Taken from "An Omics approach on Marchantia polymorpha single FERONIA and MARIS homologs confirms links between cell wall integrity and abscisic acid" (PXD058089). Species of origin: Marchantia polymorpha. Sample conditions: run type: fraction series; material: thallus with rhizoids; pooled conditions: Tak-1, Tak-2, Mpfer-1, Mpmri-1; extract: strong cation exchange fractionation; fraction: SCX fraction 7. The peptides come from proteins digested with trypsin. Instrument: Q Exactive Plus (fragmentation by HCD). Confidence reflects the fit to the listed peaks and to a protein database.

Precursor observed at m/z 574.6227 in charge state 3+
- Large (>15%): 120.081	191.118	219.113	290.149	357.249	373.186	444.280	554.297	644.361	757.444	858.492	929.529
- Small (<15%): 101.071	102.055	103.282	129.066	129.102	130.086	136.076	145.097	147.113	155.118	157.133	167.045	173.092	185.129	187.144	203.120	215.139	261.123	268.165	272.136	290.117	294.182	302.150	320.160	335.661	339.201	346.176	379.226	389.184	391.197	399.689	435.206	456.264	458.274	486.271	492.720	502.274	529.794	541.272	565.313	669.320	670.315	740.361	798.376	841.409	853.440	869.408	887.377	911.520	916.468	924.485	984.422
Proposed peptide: DRPTAEQALADPYFK
Chance of being right: 99%
Competing matches: n/a
PTMs: none
Monoisotopic mass: 1720.8420 Da
Explained intensity: 25%
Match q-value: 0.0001
Residues the ladder does not order: D1-R2, P3-A5, P12-Y13
Peak identities: 101.071 (imm(Q)); 102.055 (imm(E)); 120.081 (imm(F)); 129.102 (y(1)-H2O); 130.086 (y(1)-NH3); 136.076 (imm(Y)); 147.113 (y(1)); 272.136 (b(2)); 294.182 (y(2)); 335.661 (b(6)^2); 399.689 (b(7)^2); 435.206 (b(8)^2); 541.272 (b(5)); 554.297 (y(4)); 669.320 (y(5)); 670.315 (b(6)); 740.361 (y(6)); 798.376 (b(7)); 853.440 (y(7)); 869.408 (b(8)); 924.485 (y(8))